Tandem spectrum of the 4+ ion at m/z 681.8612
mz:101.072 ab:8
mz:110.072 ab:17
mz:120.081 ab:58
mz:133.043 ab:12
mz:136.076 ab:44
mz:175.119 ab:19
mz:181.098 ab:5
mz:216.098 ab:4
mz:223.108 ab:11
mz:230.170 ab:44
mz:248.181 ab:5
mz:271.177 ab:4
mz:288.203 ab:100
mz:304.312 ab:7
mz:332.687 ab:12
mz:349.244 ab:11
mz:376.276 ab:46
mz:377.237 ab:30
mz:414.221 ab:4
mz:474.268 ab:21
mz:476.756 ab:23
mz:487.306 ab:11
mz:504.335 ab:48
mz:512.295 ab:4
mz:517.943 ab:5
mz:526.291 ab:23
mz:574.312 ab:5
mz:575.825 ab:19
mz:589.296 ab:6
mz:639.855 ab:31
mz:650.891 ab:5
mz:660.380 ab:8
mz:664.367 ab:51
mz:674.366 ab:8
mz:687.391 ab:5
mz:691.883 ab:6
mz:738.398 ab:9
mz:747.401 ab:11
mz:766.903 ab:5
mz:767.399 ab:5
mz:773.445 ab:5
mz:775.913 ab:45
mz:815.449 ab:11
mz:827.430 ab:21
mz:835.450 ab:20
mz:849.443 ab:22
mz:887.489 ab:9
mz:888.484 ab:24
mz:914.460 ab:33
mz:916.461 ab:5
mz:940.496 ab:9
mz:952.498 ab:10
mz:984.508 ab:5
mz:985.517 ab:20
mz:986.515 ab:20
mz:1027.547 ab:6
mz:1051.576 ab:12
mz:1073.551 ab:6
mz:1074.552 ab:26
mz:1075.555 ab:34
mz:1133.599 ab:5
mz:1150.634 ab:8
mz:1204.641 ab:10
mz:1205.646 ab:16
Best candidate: (tmt)-SEQLQHVVQSQGFISYC(cam)QK(tmt), secure
Molecular formula: C114[13C]8H192N30[15N]2O36S; Precursor mass error: +1.8 ppm; Bond coverage: 15 of 18; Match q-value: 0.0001; Protein: Protein transport protein Sec31A (Sec31a, Q9Z2Q1); Location: 441-459; Organism: Rattus norvegicus; Observed mass: 2723.416 Da
Annotated peaks:
mz:101.072 ab:8 (Imm-Q)
mz:110.072 ab:17 (Imm-H)
mz:120.081 ab:58 (Imm-F)
mz:133.043 ab:12 (Imm-C(cam))
mz:136.076 ab:44 (Imm-Y)
mz:175.119 ab:19 (?)
mz:181.098 ab:5 (?)
mz:216.098 ab:4 (int. QS)
mz:223.108 ab:11 (?)
mz:230.170 ab:44 (whole tag)
mz:248.181 ab:5 (?)
mz:271.177 ab:4 (?)
mz:288.203 ab:100 (?)
mz:304.312 ab:7 (?)
mz:332.687 ab:12 (y3++)
mz:349.244 ab:11 (?)
mz:376.276 ab:46 (y1)
mz:377.237 ab:30 (?)
mz:414.221 ab:4 (y4++)
mz:474.268 ab:21 (?)
mz:476.756 ab:23 (b6++)
mz:487.306 ab:11 (y2-NH3)
mz:504.335 ab:48 (y2)
mz:512.295 ab:4 (?)
mz:517.943 ab:5 (?)
mz:526.291 ab:23 (b7++)
mz:574.312 ab:5 (b3)
mz:575.825 ab:19 (b8++)
mz:589.296 ab:6 (?)
mz:639.855 ab:31 (b9++)
mz:650.891 ab:5 (?)
mz:660.380 ab:8 (?)
mz:664.367 ab:51 (y3)
mz:674.366 ab:8 (b10-H2O++)
mz:687.391 ab:5 (b4)
mz:691.883 ab:6 (?)
mz:738.398 ab:9 (b11-H2O++)
mz:747.401 ab:11 (b11++)
mz:766.903 ab:5 (b12-H2O++)
mz:767.399 ab:5 (b12-NH3++)
mz:773.445 ab:5 (?)
mz:775.913 ab:45 (b12++)
mz:815.449 ab:11 (b5)
mz:827.430 ab:21 (y4)
mz:835.450 ab:20 (?)
mz:849.443 ab:22 (b13++)
mz:887.489 ab:9 (?)
mz:888.484 ab:24 (?)
mz:914.460 ab:33 (y5)
mz:916.461 ab:5 (?)
mz:940.496 ab:9 (b15-H2O++)
mz:952.498 ab:10 (b6)
mz:984.508 ab:5 (?)
mz:985.517 ab:20 (?)
mz:986.515 ab:20 (?)
mz:1027.547 ab:6 (y6)
mz:1051.576 ab:12 (b7)
mz:1073.551 ab:6 (?)
mz:1074.552 ab:26 (?)
mz:1075.555 ab:34 (?)
mz:1133.599 ab:5 (?)
mz:1150.634 ab:8 (b8)
mz:1204.641 ab:10 (?)
mz:1205.646 ab:16 (?)

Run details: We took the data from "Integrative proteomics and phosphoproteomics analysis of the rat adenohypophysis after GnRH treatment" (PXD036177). Organism: Rattus norvegicus. Recorded for this sample: material: adenohypophysis; multiplexed conditions: negative control and GnRH (gonadorelin) treated. The enzyme used for digestion was trypsin. Instrument = Q Exactive HF; fragmentation = HCD.